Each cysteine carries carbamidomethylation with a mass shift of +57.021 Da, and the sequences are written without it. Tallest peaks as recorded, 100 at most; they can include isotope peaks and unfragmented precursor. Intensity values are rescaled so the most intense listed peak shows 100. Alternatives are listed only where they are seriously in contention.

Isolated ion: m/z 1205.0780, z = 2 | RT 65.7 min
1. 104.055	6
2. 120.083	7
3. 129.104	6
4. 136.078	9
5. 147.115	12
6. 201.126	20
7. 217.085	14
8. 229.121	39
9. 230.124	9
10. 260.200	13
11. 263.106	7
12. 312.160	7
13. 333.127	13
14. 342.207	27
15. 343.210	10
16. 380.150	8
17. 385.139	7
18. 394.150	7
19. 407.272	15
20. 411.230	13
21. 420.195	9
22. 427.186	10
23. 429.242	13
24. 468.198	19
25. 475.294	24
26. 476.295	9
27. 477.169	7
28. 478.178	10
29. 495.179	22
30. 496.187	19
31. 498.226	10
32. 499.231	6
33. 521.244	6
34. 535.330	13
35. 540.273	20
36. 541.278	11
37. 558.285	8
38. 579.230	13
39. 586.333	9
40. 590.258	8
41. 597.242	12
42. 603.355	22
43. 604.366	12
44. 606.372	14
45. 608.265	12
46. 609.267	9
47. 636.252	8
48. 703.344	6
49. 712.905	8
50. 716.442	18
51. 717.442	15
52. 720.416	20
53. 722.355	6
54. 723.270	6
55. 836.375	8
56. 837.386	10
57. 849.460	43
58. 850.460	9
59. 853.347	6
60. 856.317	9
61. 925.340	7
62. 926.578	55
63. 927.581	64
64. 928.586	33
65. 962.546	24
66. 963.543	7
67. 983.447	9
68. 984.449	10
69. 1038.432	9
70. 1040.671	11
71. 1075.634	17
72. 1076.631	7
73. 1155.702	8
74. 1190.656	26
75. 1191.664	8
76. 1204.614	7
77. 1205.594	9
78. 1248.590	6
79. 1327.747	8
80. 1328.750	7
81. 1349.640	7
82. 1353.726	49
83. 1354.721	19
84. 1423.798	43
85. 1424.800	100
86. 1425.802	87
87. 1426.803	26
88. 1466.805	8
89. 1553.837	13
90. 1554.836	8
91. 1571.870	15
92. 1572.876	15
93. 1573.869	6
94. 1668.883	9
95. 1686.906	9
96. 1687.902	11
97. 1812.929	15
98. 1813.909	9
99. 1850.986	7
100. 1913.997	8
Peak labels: 104.055 imm. M, 120.083 imm. F, 129.104 y1-H2O, 136.078 imm. Y, 147.115 y1, 260.200 y2, 333.127 b4, 407.272 y3, 478.178 b5-H2O, 535.330 y4, 579.230 b6-H2O, 597.242 b6, 606.372 y5, 636.252 b7-H2O, 720.416 y6, 849.460 y7, 850.460 y7 isotope, 856.317 b9, 925.340 b10-H2O, 962.546 y8, 963.543 y8 isotope, 1038.432 b11-H2O, 1075.634 y9, 1076.631 y9 isotope, 1190.656 y10, 1191.664 y10 isotope, 1353.726 y11, 1354.721 y11 isotope, 1466.805 y12, 1553.837 y13, 1554.836 y13 isotope, 1668.883 y14, 1812.929 y16, 1913.997 y17
Hits: {"SGMGYTGSDSIYDLIENAQFIK": "very likely, 90%"}
Modified residues: none; Chemical formula: C106H161N25O37S; Monoisotopic mass: 2408.1206 Da; Mass error: +8.7 ppm; Backbone bonds with an ion: 17 of 21; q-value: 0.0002; Taxon: Brochothrix thermosphacta; Neutral mass: 2408.141 Da
Probably co-isolated: DLLSEYDFPGDDIPIIQGSALK (2+, m/z 1203.62): 229.121 b2, 342.207 b3, 429.242 b4, 475.294 y5, 558.285 b5, 603.355 y6, 716.442 y7, 836.375 b7, 926.578 y9, 983.447 b8, 1423.798 y14

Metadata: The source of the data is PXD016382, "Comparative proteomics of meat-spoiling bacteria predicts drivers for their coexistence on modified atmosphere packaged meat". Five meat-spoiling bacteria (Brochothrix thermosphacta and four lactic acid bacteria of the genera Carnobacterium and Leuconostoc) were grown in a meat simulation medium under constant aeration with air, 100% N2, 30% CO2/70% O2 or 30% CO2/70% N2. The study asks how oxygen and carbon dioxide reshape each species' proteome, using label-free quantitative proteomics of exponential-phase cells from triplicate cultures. The proteins underwent trypsin digestion. MS/MS on Q Exactive HF-X, fragmentation by HCD.